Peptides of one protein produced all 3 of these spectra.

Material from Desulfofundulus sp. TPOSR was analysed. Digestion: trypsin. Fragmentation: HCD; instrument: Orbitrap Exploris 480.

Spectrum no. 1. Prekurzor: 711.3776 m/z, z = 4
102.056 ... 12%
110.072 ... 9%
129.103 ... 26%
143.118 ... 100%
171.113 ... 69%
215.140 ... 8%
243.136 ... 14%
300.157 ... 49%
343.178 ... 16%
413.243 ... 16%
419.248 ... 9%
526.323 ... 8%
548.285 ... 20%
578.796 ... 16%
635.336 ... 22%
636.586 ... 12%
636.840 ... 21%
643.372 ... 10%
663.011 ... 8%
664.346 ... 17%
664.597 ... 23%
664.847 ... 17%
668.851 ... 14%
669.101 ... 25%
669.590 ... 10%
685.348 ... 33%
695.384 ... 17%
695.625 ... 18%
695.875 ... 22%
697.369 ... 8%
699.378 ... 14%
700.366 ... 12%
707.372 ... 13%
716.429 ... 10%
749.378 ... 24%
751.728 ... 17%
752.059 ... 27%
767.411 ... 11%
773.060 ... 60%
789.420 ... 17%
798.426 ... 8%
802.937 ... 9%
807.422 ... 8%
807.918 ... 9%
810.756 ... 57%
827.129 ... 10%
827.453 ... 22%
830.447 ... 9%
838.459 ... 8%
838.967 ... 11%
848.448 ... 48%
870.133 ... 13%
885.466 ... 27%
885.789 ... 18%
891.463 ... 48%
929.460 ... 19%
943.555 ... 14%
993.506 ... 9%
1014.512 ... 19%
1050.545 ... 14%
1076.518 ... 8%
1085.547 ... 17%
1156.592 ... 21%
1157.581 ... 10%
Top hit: GLELLAM[Oxidation]LKEDSEKLAAESLHELMR (prob. 99%)
Explained peaks:
102.056,imm(E)
110.072,imm(H)
143.118,a2+
171.113,b2+
215.140,int LE-CO
243.136,int LE
300.157,b3+
343.178,y5++
413.243,b4+
419.248,y3+
526.323,b5+
548.285,y4+
578.796,y10++
635.336,y11++
636.586,y22++++
636.840,y22++++ M+1
668.851,y23++++
669.101,y23++++ M+1
685.348,y5+
699.378,y12++
700.366,y18+++
749.378,y19+++
773.060,y20+++
798.426,y6+
807.422,y14++
807.918,y14++ M+1
810.756,y21+++
848.448,y22+++
885.466,y7+
891.463,y23+++
929.460,y16++
993.506,y17++
1014.512,y8+
1085.547,y9+
1156.592,y10+

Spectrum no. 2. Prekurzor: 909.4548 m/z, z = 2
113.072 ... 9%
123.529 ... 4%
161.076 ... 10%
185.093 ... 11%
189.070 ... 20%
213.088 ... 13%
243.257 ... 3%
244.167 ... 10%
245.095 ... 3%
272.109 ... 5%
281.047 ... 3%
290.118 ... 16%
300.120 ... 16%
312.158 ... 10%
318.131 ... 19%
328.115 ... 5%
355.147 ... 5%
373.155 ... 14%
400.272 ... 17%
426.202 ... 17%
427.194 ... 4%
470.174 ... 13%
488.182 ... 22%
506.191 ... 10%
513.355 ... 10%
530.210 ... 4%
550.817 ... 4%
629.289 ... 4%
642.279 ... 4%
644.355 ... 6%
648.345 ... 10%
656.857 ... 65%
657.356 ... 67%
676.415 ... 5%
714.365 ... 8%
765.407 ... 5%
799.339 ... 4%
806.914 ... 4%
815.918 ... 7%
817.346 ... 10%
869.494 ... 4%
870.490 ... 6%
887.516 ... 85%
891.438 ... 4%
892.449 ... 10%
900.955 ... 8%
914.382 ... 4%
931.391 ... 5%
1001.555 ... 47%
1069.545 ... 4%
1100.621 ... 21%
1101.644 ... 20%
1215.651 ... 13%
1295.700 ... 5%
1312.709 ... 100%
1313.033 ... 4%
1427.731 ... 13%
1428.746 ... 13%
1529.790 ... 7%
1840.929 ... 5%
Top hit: GMTTDPDVNPNYIRPK (prob. 99%)
Explained peaks:
161.076,a2+
185.093,int DP-CO
189.070,b2+
213.088,int DP
244.167,y2+
272.109,b3-H2O+
290.118,b3+
300.120,int TTD-H2O
312.158,int PDV
318.131,int TTD
328.115,int DPD
373.155,b4-H2O+
400.272,y3+
426.202,int PDVN
488.182,b5-H2O+
506.191,b5+
513.355,y4+
550.817,y9++
644.355,int PNYIR
648.345,y11-NH3++
656.857,y11++
657.356,y11++ M+1
676.415,y5+
714.365,y12++
799.339,b8-H2O+
806.914,y14-NH3++
817.346,b8+
870.490,y7-NH3+
887.516,y7+
931.391,b9+
1001.555,y8+
1100.621,y9+
1215.651,y10+
1295.700,y11-NH3+
1312.709,y11+
1427.731,y12+
1428.746,y12+ M+1

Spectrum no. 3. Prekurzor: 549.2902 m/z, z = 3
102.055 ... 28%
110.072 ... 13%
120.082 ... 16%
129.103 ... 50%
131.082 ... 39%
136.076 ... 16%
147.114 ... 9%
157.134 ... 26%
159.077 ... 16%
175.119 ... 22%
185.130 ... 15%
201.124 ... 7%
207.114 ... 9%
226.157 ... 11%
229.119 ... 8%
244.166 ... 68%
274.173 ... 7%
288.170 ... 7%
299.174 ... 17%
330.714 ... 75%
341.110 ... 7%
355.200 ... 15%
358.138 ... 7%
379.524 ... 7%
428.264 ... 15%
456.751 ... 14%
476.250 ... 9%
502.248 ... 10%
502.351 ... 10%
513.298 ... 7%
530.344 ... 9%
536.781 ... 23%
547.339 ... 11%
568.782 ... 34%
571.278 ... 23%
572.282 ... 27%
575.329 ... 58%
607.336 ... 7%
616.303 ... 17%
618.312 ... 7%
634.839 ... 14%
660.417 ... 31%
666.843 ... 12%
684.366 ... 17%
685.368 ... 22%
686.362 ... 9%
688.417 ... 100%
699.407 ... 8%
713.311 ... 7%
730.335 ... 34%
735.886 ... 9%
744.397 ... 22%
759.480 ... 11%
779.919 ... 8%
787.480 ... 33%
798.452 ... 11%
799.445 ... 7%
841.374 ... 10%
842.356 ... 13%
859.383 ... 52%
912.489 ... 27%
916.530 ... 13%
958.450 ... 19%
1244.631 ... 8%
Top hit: SAIRFIVENNEEPK (prob. 99%)
Explained peaks:
102.055,imm(E)
120.082,imm(F)
129.103,y1-H2O+
131.082,a2+
147.114,y1+
157.134,int AI-CO
159.077,b2+
185.130,int AI
201.124,int VE-CO
226.157,y2-H2O+
229.119,int VE
244.166,y2+
288.170,b5++
355.200,y3-H2O+
358.138,int ENN
428.264,b4+
502.248,y4+
530.344,int IRFI
547.339,a5+
575.329,b5+
616.303,y5+
660.417,a6+
688.417,b6+
713.311,y6-NH3+
730.335,y6+
735.886,y12-NH3++
744.397,y12++
779.919,y13++
787.480,b7+
841.374,y7-H2O+
842.356,y7-NH3+
859.383,y7+
916.530,b8+
958.450,y8+

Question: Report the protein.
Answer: Adenylylsulfate reductase subunit A (SAMN02745219_03058, A0A1M6L506, Desulfofundulus thermosubterraneus).

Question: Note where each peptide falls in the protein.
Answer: SAIRFIVENNEEPK (449-462), GMTTDPDVNPNYIRPK (487-502), GLELLAMLKEDSEKLAAESLHELMR (533-557).

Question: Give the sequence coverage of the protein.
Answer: 55 of its 627 residues (9%).